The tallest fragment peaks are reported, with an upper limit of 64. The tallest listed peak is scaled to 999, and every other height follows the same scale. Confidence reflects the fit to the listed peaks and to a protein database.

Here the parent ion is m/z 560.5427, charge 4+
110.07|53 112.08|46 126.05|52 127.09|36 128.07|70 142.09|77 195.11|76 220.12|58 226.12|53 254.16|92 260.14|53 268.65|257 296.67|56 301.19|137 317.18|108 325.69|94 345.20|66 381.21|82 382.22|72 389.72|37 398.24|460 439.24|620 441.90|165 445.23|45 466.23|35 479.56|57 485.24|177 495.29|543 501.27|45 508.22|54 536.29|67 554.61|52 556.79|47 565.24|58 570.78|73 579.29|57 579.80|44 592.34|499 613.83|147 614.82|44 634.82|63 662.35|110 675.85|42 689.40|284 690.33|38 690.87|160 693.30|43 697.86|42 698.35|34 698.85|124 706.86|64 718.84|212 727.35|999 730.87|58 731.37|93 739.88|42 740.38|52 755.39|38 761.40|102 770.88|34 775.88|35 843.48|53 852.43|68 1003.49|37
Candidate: RPQGPPQQGGHQQGPPPPPPGK, almost certain
Molecular formula: C98H151N33O28
Precursor mass error: +0.5 ppm
Intensity explained: 77%
Bond coverage: 17 of 21
Protein match: Salivary acidic proline-rich phosphoprotein 1/2 (PRH1, P02810)
Position in protein: 124-145
Species: Homo sapiens
What each peak is: 727.35 -> b14(2+), 439.24 -> b4, 495.29 -> y5, 592.34 -> y6, 398.24 -> y4, 689.40 -> y7, 268.65 -> b5(2+), 718.84 -> b14-NH3(2+), 485.24 -> b14(3+), 301.19 -> y3, 698.85 -> b13(2+), 317.18 -> b6(2+), 761.40 -> b7, 731.37 -> y15-NH3(2+), 254.16 -> b2, 381.21 -> b7(2+), 195.11 -> int PP, 570.78 -> b11(2+), 382.22 -> b3, 852.43 -> y17(2+), 536.29 -> b5, 345.20 -> y7(2+), 634.82 -> b12(2+), 220.12 -> b4(2+), 296.67 -> y6(2+), 226.12 -> int PQ, 110.07 -> immonium H, 260.14 -> b5-NH3(2+), 843.48 -> y9, 740.38 -> y15(2+) isotope, 445.23 -> b8(2+), 675.85 -> y14(2+), 739.88 -> y15(2+), 690.33 -> b13-NH3(2+), 775.88 -> b15(2+), 466.23 -> b13(3+), 698.35 -> b21(3+)

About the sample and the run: Sample source (organism): Homo sapiens. Precursor fragmentation: HCD.